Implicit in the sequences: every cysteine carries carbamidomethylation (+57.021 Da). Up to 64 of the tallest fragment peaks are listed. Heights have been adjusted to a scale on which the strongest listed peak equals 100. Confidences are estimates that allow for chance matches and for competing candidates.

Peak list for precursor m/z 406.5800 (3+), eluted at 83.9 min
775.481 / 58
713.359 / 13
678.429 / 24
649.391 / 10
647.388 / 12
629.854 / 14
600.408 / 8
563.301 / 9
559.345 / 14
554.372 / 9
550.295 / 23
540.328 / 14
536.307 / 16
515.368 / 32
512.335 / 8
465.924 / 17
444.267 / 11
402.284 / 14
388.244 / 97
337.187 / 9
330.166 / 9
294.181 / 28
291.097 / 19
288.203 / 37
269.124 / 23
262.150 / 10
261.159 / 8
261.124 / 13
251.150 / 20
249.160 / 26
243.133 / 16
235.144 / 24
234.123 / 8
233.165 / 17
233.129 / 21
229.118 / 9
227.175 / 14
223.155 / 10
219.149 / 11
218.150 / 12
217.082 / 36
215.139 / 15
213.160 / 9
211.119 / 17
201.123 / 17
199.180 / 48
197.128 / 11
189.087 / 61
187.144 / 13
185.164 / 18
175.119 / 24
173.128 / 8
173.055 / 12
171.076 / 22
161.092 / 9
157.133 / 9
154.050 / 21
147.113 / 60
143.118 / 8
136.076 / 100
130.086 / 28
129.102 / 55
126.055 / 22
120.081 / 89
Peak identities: 147.113 (y1) | 402.284 (y3) | 515.368 (y4) | 678.429 (y5) | 775.481 (y6) | 388.244 (y6^2+) | 217.082 (b2) | 330.166 (b3) | 129.102 (y1-H2O) | 130.086 (y1-NH3) | 189.087 (a2) | 136.076 (imm. Y)
Candidates:
* SELIPYLVRK, 99%
Modified residues: none
Theoretical neutral mass: 1216.7180 Da
Precursor mass error: +0.2 ppm
Share of listed intensity explained: 39%
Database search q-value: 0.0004
Observed mass: 1216.718 Da

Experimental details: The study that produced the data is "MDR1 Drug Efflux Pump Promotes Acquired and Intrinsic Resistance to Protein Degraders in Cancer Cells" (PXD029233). Organism: Homo sapiens. The sample: strain: SUM159; material: cancer cells; resistance: MZ1-resistant; extract: total proteome. Digestion was done with trypsin. The peptide ions were fragmented by HCD.